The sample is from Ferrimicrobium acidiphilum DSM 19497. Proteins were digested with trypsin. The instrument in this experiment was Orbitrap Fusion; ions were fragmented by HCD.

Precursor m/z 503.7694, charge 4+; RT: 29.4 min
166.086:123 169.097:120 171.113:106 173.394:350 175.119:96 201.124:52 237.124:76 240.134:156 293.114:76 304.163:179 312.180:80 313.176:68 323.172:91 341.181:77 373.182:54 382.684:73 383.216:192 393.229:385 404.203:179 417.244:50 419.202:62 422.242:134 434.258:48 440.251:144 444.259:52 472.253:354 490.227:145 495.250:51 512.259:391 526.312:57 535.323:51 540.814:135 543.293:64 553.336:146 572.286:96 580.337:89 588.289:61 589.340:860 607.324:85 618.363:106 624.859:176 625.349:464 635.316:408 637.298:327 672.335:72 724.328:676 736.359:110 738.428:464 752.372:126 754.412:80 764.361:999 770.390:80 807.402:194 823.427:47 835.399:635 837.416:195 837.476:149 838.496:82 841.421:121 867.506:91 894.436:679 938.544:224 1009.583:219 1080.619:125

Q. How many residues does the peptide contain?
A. 18 residues long.

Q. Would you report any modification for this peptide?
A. No, there is none to report.

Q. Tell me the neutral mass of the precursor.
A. Neutral mass: 2011.048 Da; formula: (m/z − 1.00728) × 4.

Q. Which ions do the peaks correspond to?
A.
175.119: y1
312.180: y2
383.216: y3
512.259: y4
625.349: y5
313.176: y5^2
738.428: y6
938.544: y8
1009.583: y9
1080.619: y10
540.814: y10^2
589.340: y11^2
393.229: y11^3
624.859: y12^2
373.182: b3
472.253: b4
635.316: b5
764.361: b6
382.684: b6^2
835.399: b7
588.289: b11^2
580.337: y11-H2O^2
444.259: a4
607.324: a5
807.402: a7
169.097: AP internal
201.124: TV internal
240.134: APA internal
293.114: YE internal
341.181: PAAT internal
440.251: PAATV internal
553.336: PAATVL internal

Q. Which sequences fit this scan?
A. SREVYEAPAATVLLEAHR, 99%